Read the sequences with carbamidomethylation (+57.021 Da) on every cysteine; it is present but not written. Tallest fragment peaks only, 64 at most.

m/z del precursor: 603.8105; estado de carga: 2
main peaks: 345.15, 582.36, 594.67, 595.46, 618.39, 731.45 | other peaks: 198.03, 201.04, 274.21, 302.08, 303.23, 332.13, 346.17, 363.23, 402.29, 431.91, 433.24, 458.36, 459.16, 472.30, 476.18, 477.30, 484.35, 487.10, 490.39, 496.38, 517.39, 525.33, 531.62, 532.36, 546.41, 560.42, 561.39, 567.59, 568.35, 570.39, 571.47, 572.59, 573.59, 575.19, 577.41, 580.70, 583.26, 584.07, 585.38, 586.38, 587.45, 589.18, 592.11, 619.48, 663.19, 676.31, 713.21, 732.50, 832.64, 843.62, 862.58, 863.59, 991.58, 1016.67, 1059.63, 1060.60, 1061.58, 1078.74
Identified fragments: y(2) at 303.23; y(3) at 402.29; y(5) at 618.39; y(6) at 731.45; y(7) at 862.58; y(7)++ at 431.91; y(8) at 991.58; y(8)++ at 496.38; b(3) at 345.15; b(4) at 476.18; b(5) at 589.18; b(6) at 676.31; b(2)-H2O at 198.03; p-H2O++ at 594.67; b(4) isotope at 477.30; y(5) isotope at 619.48; y(6) isotope at 732.50; y(7) isotope at 863.59
Peptide call: [Carbamyl]-TAEMISEVRK
Estimated confidence: 90%
Elemental formula: C49H87N15O18S
Precursor error: -0.8 ppm
Intensity explained: 40%
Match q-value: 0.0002
Protein match: 4-hydroxy-tetrahydrodipicolinate reductase (dapB, P42976)
Taxon: Bacillus subtilis
Residues the ladder does not order: T1-A2, R9-K10

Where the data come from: Organism(s): Bacillus subtilis subsp. subtilis str. 168. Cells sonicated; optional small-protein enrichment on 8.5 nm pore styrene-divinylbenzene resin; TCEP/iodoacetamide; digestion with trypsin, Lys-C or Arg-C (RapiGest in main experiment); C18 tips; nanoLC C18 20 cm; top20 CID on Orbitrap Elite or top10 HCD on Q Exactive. Sample details: strain: 168 trp+; material: cells; extract: Lys-C digest; method: LTQ Orbitrap Elite, CID. enzyme=trypsin. Dissociation method: CID. Fragment tolerance: 0.5 m/z.